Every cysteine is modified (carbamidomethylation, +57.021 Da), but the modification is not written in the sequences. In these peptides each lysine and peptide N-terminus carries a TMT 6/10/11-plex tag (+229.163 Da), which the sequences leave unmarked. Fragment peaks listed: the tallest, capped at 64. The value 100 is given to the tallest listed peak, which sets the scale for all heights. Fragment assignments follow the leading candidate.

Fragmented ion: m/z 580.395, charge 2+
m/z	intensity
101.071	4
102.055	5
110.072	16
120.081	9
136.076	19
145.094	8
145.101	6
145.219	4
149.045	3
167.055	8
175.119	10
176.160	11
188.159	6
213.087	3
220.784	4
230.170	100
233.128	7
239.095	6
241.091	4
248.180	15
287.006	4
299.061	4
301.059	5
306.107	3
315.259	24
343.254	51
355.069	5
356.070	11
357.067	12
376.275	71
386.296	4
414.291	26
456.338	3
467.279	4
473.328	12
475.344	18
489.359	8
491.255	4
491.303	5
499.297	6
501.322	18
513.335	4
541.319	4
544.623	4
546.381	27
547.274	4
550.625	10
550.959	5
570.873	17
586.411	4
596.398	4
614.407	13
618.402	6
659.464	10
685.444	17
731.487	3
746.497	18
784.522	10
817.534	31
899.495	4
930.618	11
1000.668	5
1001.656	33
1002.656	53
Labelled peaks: 376.275 = y1 | 475.344 = y2 | 546.381 = y3 | 659.464 = y4 | 746.497 = y5 | 817.534 = y6 | 343.254 = b1 | 414.291 = b2 | 501.322 = b3 | 614.407 = b4 | 685.444 = b5 | 596.398 = b4-H2O | 315.259 = a1 | 386.296 = a2 | 473.328 = a3 | 586.411 = a4 | 230.170 = intact tag
Proposed sequence: LASIAVK
How sure: 0.65
Also possible: LASLAVK [0.30]

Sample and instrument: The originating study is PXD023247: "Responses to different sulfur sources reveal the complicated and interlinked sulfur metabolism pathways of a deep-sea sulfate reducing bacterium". Taxonomy: Oceanidesulfovibrio marinus. Conditions of this sample: run type: fraction series; strain: CS1; material: cells. The protein sample was treated with trypsin for digestion. The fragmentation method was HCD, and the measurements were made on Q Exactive Plus.